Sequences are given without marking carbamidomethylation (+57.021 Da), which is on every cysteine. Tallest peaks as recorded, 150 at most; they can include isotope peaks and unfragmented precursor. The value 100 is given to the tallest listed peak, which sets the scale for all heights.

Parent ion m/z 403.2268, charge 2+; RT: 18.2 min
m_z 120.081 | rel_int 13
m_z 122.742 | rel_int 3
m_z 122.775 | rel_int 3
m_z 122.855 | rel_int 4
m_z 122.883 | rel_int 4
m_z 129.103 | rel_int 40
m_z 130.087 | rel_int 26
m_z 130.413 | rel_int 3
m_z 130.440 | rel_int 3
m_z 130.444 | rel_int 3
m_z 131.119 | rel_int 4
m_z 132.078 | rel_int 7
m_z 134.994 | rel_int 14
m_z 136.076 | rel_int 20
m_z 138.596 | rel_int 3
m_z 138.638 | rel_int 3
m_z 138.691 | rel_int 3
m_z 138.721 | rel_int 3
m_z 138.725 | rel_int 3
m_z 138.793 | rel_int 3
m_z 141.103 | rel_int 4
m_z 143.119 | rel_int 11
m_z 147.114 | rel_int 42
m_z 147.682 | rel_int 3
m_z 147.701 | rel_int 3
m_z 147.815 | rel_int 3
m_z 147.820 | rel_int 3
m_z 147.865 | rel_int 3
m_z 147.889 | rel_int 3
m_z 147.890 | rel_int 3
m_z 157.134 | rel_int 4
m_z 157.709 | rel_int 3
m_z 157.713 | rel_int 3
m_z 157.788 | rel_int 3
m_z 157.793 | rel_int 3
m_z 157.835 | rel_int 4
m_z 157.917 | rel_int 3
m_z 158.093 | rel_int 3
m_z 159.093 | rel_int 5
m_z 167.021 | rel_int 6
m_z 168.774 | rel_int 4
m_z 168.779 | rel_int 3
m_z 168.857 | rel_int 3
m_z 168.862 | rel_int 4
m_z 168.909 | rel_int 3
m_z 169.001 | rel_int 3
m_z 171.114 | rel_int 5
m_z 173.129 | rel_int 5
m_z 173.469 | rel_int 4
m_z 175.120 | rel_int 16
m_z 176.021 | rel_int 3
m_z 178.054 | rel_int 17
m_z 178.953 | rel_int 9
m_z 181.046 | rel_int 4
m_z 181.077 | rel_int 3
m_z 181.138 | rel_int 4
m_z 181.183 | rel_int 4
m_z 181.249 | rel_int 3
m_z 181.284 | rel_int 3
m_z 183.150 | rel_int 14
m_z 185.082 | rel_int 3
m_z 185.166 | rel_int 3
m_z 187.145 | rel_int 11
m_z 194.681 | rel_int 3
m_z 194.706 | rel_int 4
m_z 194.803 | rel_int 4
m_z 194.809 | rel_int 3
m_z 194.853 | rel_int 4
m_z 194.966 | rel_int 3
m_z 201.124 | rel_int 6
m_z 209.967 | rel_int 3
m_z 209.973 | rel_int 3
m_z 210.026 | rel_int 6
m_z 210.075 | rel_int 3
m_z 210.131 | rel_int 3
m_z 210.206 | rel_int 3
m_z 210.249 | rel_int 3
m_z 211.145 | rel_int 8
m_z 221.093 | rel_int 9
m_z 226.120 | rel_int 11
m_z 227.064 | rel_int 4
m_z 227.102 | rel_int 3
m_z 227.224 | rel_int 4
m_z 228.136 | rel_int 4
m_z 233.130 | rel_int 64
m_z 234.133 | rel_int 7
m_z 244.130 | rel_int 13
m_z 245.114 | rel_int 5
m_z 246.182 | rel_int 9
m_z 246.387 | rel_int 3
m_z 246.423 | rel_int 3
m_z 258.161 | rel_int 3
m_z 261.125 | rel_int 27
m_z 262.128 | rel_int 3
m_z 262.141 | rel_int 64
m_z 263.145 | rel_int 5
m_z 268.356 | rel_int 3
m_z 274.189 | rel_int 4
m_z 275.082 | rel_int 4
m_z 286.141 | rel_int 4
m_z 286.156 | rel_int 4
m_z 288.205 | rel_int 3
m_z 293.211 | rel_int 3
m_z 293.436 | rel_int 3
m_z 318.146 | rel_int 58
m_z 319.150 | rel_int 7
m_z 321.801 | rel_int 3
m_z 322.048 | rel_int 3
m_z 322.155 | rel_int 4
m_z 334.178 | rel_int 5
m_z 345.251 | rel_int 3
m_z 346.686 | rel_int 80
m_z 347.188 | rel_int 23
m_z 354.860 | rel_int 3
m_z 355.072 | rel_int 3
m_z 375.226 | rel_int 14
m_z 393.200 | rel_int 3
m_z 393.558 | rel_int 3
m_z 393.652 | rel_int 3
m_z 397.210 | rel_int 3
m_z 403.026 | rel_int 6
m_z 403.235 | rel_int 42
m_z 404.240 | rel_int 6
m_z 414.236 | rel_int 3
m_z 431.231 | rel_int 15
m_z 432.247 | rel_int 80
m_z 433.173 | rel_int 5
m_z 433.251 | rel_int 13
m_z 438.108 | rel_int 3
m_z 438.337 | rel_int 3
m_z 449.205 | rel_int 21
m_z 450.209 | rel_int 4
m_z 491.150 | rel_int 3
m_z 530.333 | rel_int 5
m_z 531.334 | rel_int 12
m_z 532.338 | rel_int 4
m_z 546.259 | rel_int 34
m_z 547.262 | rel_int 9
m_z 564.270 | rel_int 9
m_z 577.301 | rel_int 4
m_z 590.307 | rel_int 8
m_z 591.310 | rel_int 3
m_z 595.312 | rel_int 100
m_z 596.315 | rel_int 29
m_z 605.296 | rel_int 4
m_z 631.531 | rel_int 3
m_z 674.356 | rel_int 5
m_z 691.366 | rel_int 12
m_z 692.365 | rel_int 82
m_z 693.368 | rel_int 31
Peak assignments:
- y1 +K, 147.114
- y2 +D, 262.141
- y3 +I, 375.226
- y4 +G, 432.247
- y5 +Y, 595.312
- y6 +P, 692.365
- y6(2+), 346.686
- b2 +IP, 211.145
- b4 +YG, 431.231
- y1-H2O, 129.103
- y1-NH3, 130.087
- y2-H2O, 244.130
- y2-NH3, 245.114
- y4-H2O, 414.236
- y5-H2O, 577.301
- y6-H2O, 674.356
- a2, 183.150
- a4, 403.235
- int GI-CO, 143.119
- int GI, 171.114
- int YG, 221.093
- int PY-CO, 233.130
- int PY, 261.125
- int GID, 286.141
- int PYG, 318.146
- int YGI, 334.178
- int YGID, 449.205
- int PYGID, 546.259
- immonium Y, 136.076
- int PY-CO 13C, 234.133
- int PY 13C, 262.128
- y2 13C, 263.145
- int PYG 13C, 319.150
- y6(2+) 13C, 347.188
- a4 13C, 404.240
- y4 13C, 433.251
- int YGID 13C, 450.209
- int PYGID 13C, 547.262
- y5 13C, 596.315
- y6 13C, 693.368
Candidate peptides:
1. IPYGIDK (prob. 99%)
Molecular formula: C38H60N8O11; Calculated monoisotopic mass: 804.4382 Da; Error: +1.1 ppm; Intensity explained: 68%; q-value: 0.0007; Order taken from the database: none

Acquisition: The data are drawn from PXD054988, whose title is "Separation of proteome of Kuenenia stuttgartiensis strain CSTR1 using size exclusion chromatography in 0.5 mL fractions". Material from Candidatus Kuenenia stuttgartensis was analysed. Recorded for this sample: run type: fraction series; strain: CSTR1; material: cell extract; extract: size exclusion fraction F4 (0.5 mL); fraction: F4. Cleaved with trypsin. The spectra come from Orbitrap Fusion, and fragmentation was by HCD.